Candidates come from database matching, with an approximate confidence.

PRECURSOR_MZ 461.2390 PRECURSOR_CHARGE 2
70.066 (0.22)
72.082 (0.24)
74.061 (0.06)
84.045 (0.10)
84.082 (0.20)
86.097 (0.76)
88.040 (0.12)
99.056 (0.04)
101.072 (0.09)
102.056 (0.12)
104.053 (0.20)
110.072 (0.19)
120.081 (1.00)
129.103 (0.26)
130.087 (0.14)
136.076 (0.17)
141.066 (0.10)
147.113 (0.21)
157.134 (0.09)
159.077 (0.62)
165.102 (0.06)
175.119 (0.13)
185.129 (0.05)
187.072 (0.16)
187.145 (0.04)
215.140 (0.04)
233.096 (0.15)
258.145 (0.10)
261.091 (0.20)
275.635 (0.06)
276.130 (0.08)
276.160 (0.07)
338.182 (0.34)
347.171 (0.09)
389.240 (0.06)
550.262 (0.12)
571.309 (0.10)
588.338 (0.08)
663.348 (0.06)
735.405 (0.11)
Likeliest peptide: DAFQALEK
Confidence: 99%
Other contenders: none found
Bond coverage: 4 of 7; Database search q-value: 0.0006; Taxon: Mus musculus; Observed mass: 920.463 Da; Order taken from the database: D1-A2, Q4-A5, L6-E7
Identified fragments: imm E-H2O (84.045), imm K-NH3 (84.082), imm L/I (86.097), a1 (88.040), imm Q (101.072), imm E (102.056), imm F (120.081), y1-H2O (129.103), y1-NH3 (130.087), y1 (147.113), int AL-CO (157.134), a2 (159.077), int AL (185.129), b2 (187.072), y2-H2O (258.145), int AFQ (347.171), y3 (389.240), y5-NH3 (571.309), y5 (588.338), y6 (735.405)

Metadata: This sample is of Mus musculus origin. The sample: strain: GAN-KP gastric cancer cells; material: extracellular vesicles from conditioned medium. Cleavage enzyme: trypsin. Acquisition was done on Q Exactive.